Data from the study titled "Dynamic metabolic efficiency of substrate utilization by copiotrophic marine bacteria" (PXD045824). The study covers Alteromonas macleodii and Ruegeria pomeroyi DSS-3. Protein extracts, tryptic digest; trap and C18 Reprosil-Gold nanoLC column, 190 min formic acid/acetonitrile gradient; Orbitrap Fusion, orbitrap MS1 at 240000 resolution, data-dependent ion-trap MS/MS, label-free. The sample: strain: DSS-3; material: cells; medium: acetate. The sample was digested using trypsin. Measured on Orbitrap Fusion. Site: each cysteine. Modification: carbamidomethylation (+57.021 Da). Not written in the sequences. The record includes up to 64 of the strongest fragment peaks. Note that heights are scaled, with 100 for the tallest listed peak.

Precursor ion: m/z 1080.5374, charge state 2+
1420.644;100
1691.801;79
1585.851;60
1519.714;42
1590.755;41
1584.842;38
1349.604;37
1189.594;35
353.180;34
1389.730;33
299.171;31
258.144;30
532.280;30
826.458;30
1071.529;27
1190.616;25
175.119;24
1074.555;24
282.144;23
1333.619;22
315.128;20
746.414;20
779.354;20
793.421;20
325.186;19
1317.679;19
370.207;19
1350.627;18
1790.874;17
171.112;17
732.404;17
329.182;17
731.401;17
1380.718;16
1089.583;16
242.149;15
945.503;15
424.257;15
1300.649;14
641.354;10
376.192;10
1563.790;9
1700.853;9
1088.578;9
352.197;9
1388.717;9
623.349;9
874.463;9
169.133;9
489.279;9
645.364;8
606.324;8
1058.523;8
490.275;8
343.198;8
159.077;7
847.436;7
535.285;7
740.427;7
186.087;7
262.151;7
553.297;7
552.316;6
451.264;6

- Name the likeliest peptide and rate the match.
  QGLAVTAVACDEAQTLGVNSR
Est. probability: 0.99

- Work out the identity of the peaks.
  GL internal at 171.112, y1 at 175.119, b2 at 186.087, GLA internal at 242.149, y2 at 262.151, b3-NH3 at 282.144, b3 at 299.171, QTL-H2O internal at 325.186, QTL internal at 343.198, b4-H2O at 352.197, b4-NH3 at 353.180, b4 at 370.207, y3 at 376.192, b5-H2O at 451.264, y5 at 532.280, b6-H2O at 552.316, b6-NH3 at 553.297, b7-H2O at 623.349, b7 at 641.354, y6 at 645.364, b8 at 740.427, y7 at 746.414, y8 at 874.463, y9 at 945.503, prec-H2O++ at 1071.529, y10 at 1074.555, y11 at 1189.594, y12 at 1349.604, y13 at 1420.644, y14 at 1519.714, y15 at 1590.755, y16 at 1691.801, y17 at 1790.874

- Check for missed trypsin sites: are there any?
  None present.

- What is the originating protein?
  Bifunctional protein GlmU (glmU, Q5LPQ1, Ruegeria pomeroyi), residues 208 to 228.